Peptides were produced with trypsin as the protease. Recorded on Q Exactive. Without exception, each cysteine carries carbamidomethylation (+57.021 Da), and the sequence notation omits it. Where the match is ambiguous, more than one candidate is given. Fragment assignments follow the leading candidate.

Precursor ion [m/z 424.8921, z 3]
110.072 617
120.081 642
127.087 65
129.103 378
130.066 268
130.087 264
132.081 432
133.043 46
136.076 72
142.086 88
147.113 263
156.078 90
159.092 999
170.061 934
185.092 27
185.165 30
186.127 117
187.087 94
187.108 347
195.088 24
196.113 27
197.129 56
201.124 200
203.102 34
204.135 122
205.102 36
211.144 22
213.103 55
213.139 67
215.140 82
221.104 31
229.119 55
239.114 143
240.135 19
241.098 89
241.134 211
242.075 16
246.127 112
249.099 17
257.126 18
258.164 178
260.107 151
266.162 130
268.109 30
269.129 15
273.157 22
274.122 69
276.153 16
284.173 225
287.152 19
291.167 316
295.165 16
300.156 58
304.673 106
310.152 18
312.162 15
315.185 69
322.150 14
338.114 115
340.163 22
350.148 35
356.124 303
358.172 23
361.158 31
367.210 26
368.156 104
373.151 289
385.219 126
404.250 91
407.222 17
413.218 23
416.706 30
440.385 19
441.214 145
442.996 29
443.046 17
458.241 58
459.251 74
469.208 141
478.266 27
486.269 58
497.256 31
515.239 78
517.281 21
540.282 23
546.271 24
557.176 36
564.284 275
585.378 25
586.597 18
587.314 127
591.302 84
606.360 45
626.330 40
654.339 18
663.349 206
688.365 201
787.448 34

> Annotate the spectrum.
{"147.113": "y1", "284.173": "y2", "385.219": "y3", "486.269": "y4", "587.314": "y5", "688.365": "y6", "373.151": "b3", "129.103": "y1-H2O", "130.087": "y1-NH3", "266.162": "y2-H2O", "367.210": "y3-H2O", "300.156": "int ADI", "322.150": "int TTH-H2O", "340.163": "int TTH", "110.072": "immonium H", "159.092": "immonium W"}

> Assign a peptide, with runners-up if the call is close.
WADIVTTTTHK, high, 99%
Probable second peptide in the scan: WVCLSGK/2 at m/z 425.22, with y2 204.135, y3 291.167, y4 404.250, y5 564.284, y6 663.349